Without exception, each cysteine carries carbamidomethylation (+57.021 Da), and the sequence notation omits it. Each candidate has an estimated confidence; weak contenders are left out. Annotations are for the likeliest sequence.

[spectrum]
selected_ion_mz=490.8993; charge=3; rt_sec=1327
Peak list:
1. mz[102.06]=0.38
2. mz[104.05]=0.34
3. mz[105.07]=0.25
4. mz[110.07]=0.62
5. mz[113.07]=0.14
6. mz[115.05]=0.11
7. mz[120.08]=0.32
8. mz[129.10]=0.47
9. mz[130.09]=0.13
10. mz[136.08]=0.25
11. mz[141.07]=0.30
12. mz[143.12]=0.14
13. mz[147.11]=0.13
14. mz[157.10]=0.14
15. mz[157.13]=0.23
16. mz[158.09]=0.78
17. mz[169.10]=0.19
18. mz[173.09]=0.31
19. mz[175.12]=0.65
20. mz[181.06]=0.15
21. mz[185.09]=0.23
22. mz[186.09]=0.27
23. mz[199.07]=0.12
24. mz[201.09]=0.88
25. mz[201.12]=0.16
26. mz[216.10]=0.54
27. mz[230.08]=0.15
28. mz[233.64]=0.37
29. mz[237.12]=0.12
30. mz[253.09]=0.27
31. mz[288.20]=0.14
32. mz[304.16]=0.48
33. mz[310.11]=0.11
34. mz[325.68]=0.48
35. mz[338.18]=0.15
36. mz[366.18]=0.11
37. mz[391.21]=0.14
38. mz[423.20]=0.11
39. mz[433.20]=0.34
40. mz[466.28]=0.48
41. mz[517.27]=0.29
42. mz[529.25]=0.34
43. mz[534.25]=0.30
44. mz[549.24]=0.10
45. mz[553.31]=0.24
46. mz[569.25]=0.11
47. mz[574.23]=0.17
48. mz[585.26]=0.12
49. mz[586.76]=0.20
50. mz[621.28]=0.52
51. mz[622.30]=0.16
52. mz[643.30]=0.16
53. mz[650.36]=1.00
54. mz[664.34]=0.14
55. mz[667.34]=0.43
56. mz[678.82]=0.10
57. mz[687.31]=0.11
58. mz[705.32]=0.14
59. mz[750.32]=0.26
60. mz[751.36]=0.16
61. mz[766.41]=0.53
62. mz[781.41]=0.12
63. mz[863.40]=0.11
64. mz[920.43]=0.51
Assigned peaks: 175.12 = y1 +R, 304.16 = y2 +E, 433.20 = y3 +E, 534.25 = y4 +T, 621.28 = y5 +S, 750.32 = y6 +E, 863.40 = y7 +L, 920.43 = y8 +G, 529.25 = y9 2+ +H, 586.76 = y10 2+ +D, 643.30 = y11 2+ +I, 678.82 = y12 2+ +A, 186.09 = b2 +NA, 423.20 = y7-H2O 2+, 158.09 = a2, 310.11 = int. DHG, 366.18 = int. IDH, 102.06 = imm. E, 110.07 = imm. H
Candidate: NAIDHGLESTEER (99%)
Mods: none | Matched intensity: 35% | Taxon: Myxococcus xanthus | Measured neutral mass: 1469.676 Da | Order taken from the database: none

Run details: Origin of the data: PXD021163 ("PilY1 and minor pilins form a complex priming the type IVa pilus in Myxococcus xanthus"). organism=Myxococcus xanthus DK 1622. Experimental condition: strain: DK1622 derivative. Proteolytic enzyme: trypsin. Spectra from Q Exactive.